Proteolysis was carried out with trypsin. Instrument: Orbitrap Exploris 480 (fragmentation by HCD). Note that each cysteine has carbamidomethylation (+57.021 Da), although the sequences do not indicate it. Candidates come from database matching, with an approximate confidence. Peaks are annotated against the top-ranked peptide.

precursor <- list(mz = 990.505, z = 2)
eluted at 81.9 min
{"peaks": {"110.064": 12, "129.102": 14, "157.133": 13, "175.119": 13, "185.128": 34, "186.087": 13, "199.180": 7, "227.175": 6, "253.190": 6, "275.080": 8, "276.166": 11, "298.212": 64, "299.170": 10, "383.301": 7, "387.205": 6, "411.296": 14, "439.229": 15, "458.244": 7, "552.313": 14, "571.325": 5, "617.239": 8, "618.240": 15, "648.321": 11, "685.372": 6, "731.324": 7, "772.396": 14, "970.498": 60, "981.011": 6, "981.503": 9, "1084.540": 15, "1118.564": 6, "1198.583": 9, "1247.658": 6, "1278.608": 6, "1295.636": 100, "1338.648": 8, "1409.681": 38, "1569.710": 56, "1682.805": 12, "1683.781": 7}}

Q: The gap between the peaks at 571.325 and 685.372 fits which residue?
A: That is a gap of 114.047, so it matches asparagine (N) (residue mass 114.043).

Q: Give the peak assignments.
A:
mz,ion
175.12,y1
276.17,y2
439.23,y3
552.31,y4
772.40,y6
970.50,y8
1084.54,y9
1198.58,y10
1295.64,y11
648.32,y11^2
1409.68,y12
1569.71,y13
1682.81,y14
185.13,b2
298.21,b3
411.30,b4
571.33,b5
685.37,b6
1278.61,y11-NH3
157.13,a2
383.30,a4
981.50,parent-H2O^2
199.18,internal-IL-CO
227.18,internal-IL
275.08,internal-CN
387.21,internal-LIC

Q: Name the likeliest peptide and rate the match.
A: AILICNPNNPTGYLYTR
Confidence: 99%

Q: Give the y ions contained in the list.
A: y1, y2, y3, y4, y6, y8, y9, y10, y11, y12, y13 and y14.